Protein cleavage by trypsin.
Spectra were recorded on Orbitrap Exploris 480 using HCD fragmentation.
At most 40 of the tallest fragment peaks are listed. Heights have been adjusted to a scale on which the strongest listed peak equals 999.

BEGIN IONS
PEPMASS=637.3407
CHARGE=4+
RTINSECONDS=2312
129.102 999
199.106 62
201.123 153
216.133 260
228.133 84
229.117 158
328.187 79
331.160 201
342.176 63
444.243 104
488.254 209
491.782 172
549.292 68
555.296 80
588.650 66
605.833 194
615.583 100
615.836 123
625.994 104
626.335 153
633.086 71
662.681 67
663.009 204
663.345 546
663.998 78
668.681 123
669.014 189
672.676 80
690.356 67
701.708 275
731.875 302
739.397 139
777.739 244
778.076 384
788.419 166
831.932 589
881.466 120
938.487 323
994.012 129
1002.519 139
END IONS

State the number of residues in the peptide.
23 residues.

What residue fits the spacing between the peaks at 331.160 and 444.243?
A residue mass of 113.084, that of leucine or isoleucine (L/I), matches the observed gap of 113.083.

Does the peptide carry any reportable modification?
No, nothing to report.

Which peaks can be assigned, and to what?
491.782: y9++; 328.187: y9+++; 549.292: y10++ +D; 605.833: y11++ +L; 663.345: y12++ +D; 731.875: y13++ +H; 488.254: y13+++; 788.419: y14++ +L; 831.932: y15++ +S; 881.466: y16++ +V; 938.487: y17++ +N; 625.994: y17+++; 1002.519: y18++ +Q; 668.681: y18+++; 701.708: y19+++ +V; 739.397: y20+++ +I; 777.739: y21+++ +D; 615.583: y22++++ +K; 216.133: b2 +SK; 331.160: b3 +D; 444.243: b4 +I; 994.012: y18-NH3++; 199.106: b2-NH3; 633.086: parent-NH3++++; 201.123: int SL; 228.133: int VQ; 229.117: int DI; 342.176: int VQN; 615.836: y22++++ isotope; 669.014: y18+++ isotope; 778.076: y21+++ isotope

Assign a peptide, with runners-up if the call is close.
SKDIVQNVSLHDLDIANARPQGR (prob. 99%)